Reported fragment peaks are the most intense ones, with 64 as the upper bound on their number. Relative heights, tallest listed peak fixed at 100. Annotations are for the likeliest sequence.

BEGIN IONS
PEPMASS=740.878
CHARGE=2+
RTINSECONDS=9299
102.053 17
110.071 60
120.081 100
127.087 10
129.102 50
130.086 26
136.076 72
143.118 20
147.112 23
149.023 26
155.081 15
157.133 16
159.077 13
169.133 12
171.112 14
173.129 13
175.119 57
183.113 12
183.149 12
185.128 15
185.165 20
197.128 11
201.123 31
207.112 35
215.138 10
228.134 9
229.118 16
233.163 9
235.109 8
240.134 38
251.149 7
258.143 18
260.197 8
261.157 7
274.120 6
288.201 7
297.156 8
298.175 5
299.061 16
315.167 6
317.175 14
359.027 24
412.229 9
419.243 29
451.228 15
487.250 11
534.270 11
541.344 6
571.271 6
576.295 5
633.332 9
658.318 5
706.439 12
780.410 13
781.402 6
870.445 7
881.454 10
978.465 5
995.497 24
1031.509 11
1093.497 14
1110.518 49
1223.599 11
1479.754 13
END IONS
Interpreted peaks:
175.12,y1 +R
288.20,y2 +L
419.24,y3 +M
534.27,y4 +D
633.33,y5 +V
780.41,y6 +F
881.45,y7 +T
995.50,y8 +N
1110.52,y9 +D
1223.60,y10 +I
159.08,b2 +AS
258.14,b3 +V
978.47,y8-NH3
1093.50,y9-NH3
240.13,b3-H2O
120.08,immonium F
Top hit: ASVIDNTFVDMLR
Assignment confidence: firm, 99%
Mods: none | Chemical formula: C64H105N17O21S | Calculated mass: 1479.7392 Da | Share of listed intensity explained: 35% | Protein: Fragile X related 1, frx1 (G4VBN1) | Residues: 250-262 | Order not fixed by the main ion series: A1-S2

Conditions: The sample under study is from Schistosoma mansoni. Conditions of this sample: material: male posterior third (back end); time: adult, 45 days after mouse infection; sex: male. Digestion protease: trypsin.